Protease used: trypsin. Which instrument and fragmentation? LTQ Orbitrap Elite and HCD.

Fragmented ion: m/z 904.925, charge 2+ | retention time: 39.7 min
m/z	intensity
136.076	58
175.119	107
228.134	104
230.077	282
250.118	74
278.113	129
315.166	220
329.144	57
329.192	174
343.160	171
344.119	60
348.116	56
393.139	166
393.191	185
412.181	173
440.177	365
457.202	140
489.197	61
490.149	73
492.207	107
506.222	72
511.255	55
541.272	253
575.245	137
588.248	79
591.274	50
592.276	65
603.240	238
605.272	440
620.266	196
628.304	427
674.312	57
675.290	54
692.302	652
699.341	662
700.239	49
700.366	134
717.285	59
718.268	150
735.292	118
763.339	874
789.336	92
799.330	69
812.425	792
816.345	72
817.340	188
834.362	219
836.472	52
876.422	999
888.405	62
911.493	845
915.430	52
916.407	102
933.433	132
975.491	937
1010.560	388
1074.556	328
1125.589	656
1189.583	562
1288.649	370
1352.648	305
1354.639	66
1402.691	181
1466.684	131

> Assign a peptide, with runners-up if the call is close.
{"GGDLNYDVVIASPDAM[Oxidation]R": "almost certain"}

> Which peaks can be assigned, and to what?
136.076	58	Y immonium
175.119	107	y1
228.134	104	int LN
230.077	282	b3
250.118	74	int NY-CO
278.113	129	int NY
315.166	220	a4
329.144	57	?
329.192	174	y3-CH4SO
343.160	171	b4
344.119	60	?
348.116	56	?
393.139	166	int NYD
393.191	185	y3
412.181	173	?
440.177	365	b5-NH3
457.202	140	b5
489.197	61	?
490.149	73	?
492.207	107	int NYDV
506.222	72	int DLNY
511.255	55	?
541.272	253	y5-CH4SO
575.245	137	?
588.248	79	y5-NH3
591.274	50	?
592.276	65	?
603.240	238	b6-NH3
605.272	440	y5
620.266	196	b6
628.304	427	y6-CH4SO
674.312	57	?
675.290	54	?
692.302	652	y6
699.341	662	y7-CH4SO
700.239	49	?
700.366	134	?
717.285	59	b7-H2O
718.268	150	b7-NH3
735.292	118	b7
763.339	874	y7
789.336	92	?
799.330	69	?
812.425	792	y8-CH4SO
816.345	72	b8-H2O
817.340	188	b8-NH3
834.362	219	b8
836.472	52	?
876.422	999	y8
888.405	62	?
911.493	845	y9-CH4SO
915.430	52	?
916.407	102	b9-NH3
933.433	132	b9
975.491	937	y9
1010.560	388	y10-CH4SO
1074.556	328	y10
1125.589	656	y11-CH4SO
1189.583	562	y11
1288.649	370	y12-CH4SO
1352.648	305	y12
1354.639	66	?
1402.691	181	y13-CH4SO
1466.684	131	y13

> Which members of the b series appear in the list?
b3, b4, b5, b6, b7, b8 and b9.